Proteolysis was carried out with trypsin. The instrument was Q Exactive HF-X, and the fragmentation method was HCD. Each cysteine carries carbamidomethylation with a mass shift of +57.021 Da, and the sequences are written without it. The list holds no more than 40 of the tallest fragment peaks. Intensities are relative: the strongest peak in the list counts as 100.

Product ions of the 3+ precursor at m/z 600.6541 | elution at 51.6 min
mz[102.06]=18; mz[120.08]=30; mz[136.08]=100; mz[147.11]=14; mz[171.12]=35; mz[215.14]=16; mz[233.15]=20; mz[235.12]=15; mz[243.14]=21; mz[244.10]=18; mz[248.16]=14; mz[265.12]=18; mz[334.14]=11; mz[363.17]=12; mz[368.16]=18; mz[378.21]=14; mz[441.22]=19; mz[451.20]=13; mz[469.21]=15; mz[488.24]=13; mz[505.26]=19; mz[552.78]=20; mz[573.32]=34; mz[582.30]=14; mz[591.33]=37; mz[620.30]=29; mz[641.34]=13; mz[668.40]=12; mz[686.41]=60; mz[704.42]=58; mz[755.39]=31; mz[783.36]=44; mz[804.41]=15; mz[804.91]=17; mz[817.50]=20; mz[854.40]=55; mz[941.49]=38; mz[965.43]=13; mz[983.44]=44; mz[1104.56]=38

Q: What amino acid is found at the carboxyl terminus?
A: Lysine, symbol K.

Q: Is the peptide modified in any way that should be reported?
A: No.

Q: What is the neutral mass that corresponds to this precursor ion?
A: The neutral mass is 1798.940 Da, from (m/z − 1.00728) × 3.

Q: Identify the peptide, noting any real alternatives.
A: HPVVASIIEAYDQETK, probability 0.99

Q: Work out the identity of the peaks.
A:
mz,ion
147.11,y_1
248.16,y_2
505.26,y_4
620.30,y_5
783.36,y_6
854.40,y_7
983.44,y_8
235.12,b_2
591.33,b_6
704.42,b_7
817.50,b_8
488.24,y_4-17
965.43,y_8-18
573.32,b_6-18
686.41,b_7-18
171.12,int. VA
215.14,int. IE-28
243.14,int. IE
244.10,int. DQ
102.06,immonium E
136.08,immonium Y

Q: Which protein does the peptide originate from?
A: PhoH-like protein (RAK27_04865, A0AAW9JN08, Carnobacterium maltaromaticum), residues 306 to 321.